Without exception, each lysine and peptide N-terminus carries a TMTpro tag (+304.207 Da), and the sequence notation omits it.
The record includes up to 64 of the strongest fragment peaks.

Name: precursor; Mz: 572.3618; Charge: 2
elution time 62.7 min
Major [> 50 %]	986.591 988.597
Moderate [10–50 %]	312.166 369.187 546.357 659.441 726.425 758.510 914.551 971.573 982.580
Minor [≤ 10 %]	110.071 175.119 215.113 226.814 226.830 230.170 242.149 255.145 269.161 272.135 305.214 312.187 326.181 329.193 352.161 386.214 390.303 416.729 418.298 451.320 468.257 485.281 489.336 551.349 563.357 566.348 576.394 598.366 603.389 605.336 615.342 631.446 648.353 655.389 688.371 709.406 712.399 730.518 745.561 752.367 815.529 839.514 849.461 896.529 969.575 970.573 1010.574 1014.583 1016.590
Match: LAGLVGPGR (confidence 0.99)
PTMs: only the fixed ones
Theoretical neutral mass: 1142.7096 Da
Precursor error: -0.5 ppm
Explained intensity: 36%
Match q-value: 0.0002
Observed mass: 1142.709 Da
Labelled peaks:
* 175.119 = y1
* 215.113 = y2-NH3
* 242.149 = internal AGL
* 305.214 = whole tag
* 312.166 = y3-NH3
* 329.193 = y3
* 369.187 = y4-NH3
* 386.214 = y4
* 390.303 = a1
* 418.298 = b1
* 468.257 = y5-NH3
* 485.281 = y5
* 489.336 = b2
* 546.357 = b3
* 563.357 = prec-H2O++
* 598.366 = y6
* 631.446 = a4
* 655.389 = y7
* 659.441 = b4
* 726.425 = y8
* 730.518 = a5
* 758.510 = b5
* 815.529 = b6

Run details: Cleaved with trypsin. Instrument: Orbitrap Fusion Lumos.